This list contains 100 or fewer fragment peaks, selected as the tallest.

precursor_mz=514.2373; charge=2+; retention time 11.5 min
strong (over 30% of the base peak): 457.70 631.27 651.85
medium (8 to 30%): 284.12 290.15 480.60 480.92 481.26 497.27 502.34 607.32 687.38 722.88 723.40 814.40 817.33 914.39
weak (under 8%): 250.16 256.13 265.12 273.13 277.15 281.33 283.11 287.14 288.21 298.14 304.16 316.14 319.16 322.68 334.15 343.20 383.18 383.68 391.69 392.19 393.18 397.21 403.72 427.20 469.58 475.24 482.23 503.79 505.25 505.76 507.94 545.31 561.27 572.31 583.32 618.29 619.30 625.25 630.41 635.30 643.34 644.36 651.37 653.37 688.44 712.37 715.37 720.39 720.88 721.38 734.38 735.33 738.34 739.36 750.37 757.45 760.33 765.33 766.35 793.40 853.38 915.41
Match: IPGEPDDER
Posterior probability: 0.55
Next best: IPGEPEDDR (0.05)
The fragments do not clearly separate these candidates.
Identified fragments for the leading candidate: 304.16 y2 | 631.27 y5 | 316.14 y5++ | 817.33 y7 | 914.39 y8 | 457.70 y8++ | 397.21 b4 | 287.14 y2-NH3 | 284.12 int PGE

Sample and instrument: Species sampled: Myxococcus xanthus DK 1622. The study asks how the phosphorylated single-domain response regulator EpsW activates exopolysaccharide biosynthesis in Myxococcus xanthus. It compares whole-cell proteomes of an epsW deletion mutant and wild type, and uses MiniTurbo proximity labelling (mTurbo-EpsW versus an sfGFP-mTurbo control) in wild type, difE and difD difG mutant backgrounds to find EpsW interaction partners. For digestion, trypsin was used. Measured on Orbitrap Exploris 480 (HCD).